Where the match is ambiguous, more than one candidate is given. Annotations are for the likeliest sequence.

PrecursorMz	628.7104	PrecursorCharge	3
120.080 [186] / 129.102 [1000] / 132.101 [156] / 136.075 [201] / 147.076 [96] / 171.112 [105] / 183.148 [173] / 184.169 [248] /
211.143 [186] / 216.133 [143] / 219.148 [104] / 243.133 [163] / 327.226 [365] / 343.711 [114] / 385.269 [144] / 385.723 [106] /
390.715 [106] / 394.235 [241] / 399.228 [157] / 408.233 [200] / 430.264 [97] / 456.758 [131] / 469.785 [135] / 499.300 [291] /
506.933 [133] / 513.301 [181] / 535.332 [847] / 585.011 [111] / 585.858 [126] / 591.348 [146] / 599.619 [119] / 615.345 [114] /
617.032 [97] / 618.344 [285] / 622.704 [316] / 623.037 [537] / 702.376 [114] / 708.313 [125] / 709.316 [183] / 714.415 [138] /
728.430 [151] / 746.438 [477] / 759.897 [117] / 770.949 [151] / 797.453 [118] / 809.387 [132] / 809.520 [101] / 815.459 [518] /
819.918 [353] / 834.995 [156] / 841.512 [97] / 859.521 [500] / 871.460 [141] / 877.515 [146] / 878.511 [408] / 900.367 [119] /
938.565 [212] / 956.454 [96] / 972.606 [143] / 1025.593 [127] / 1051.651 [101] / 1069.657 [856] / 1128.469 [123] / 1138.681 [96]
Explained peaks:
132.101: y1 +L
618.344: y6
746.438: y7 +K
859.521: y8 +I
430.264: y8^2+
972.606: y9 +L
1069.657: y10 +P
535.332: y10^2+
585.858: y11^2+ +T
770.949: y14^2+ +EQL
834.995: y15^2+ +K
878.511: y16^2+ +S
216.133: b2 +KS
714.415: b6
815.459: b7 +T
408.233: b7^2+
456.758: b8^2+ +P
1025.593: b9 +L
513.301: b9^2+
1138.681: b10 +I
243.133: y2-18
728.430: y7-18
841.512: y8-18
1051.651: y10-18
797.453: b7-18
399.228: b7-18^2+
622.704: precursor-18^3+
623.037: precursor-17^3+
183.148: int(PL-28)
211.143: int(PL)
Top hit: KSKEQLTPLIKKAGTEL
Chance of being right: 0.99
Elemental formula: C84H150N22O26; Error: +0.1 ppm; Explained intensity: 56%; Cleavages seen: 10 of 16; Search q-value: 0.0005; Source protein: Apolipoprotein A-II (APOA2, P02652); Taxon: Homo sapiens; Order not shown by the fragments: E4-L6, K12-E16
Apparently also in the isolation window: RGQYCYELDEKAVRPG (3+), giving y5 499.300, y8 871.460, b7 900.367, b9 1128.469

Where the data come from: The sample is from Homo sapiens. The sample: material: tumor tissue; clinical group: clear cell renal cell carcinoma; extract: HLA class II peptides (Tü39 and L243 immunoprecipitation). Digestion protocol: none (no protease). Fragmentation was carried out by HCD, with LTQ Orbitrap as the instrument.